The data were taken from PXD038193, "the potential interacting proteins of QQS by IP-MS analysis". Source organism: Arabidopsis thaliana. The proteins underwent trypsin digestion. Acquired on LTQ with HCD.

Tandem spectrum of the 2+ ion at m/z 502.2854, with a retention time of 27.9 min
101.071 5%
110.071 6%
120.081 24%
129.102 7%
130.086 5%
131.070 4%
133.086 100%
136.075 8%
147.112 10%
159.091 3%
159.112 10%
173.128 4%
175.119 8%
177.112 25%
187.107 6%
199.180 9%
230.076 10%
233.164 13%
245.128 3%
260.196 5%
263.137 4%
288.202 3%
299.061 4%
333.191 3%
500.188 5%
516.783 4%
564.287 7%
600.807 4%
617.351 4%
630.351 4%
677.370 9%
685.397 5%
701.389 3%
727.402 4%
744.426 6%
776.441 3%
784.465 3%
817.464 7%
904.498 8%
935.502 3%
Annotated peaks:
| m/z | ion |
|---|---|
| 159.112 | a2 |
| 147.112 | y1 |
| 904.498 | y8 |
| 817.464 | y7 |
| 129.102 | y1-H2O |
| 187.107 | b2 |
| 130.086 | y1-NH3 |
| 260.196 | y2 |
| 617.351 | y5 |
Shortlist:
#1 VSSLEEVIK 99%
Calculated mass: 1002.5597 Da | Error: -3.5 ppm | Matched intensity: 17% | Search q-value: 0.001 | Precursor neutral mass: 1002.556 Da | Specificity: one end was not made by the enzyme | Residues whose order the peaks leave open: S3-L4, E5-V7